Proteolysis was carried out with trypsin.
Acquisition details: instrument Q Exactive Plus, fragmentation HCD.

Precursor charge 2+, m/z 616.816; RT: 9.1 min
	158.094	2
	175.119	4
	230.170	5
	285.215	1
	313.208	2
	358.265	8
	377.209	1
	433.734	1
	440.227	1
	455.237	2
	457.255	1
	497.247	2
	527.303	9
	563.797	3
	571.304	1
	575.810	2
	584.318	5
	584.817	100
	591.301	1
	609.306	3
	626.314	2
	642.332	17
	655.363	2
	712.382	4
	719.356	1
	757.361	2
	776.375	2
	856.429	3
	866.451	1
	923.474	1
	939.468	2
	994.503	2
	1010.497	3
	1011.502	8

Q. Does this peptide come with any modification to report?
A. Yes. Present: a TMT 6/10/11-plex tag on the N-terminus, oxidation on M1 and deamidation on N3.

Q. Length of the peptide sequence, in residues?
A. 11 amino acid residues.

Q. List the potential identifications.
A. {"[+229.1629]-M[+15.9949]VN[+0.9840]GAGPGGAR": 0.99}

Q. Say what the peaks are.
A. 158.094 -> y_1-NH3, 175.119 -> y_1, 230.170 -> cleaved tag, 377.209 -> b_1, 440.227 -> y_5-NH3, 457.255 -> y_5, 497.247 -> y_6-NH3, 527.303 -> b_3-CH4SO, 584.817 -> prec-CH4SO++, 591.301 -> b_3, 642.332 -> y_8, 655.363 -> b_5-CH4SO, 712.382 -> b_6-CH4SO, 719.356 -> b_5, 757.361 -> y_9, 776.375 -> b_6, 856.429 -> y_10, 923.474 -> b_9-CH4SO

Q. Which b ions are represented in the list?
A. b1, b3, b5 and b6.

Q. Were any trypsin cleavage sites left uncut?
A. No.

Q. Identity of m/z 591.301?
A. For m/z 591.301, the assignment is b_3: the first 3 residues (MVN), charge 1+.

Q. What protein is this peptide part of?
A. V-type proton ATPase subunit B (ATP6V1B, P49712), residues 10 to 20 (shared; other genes: 2).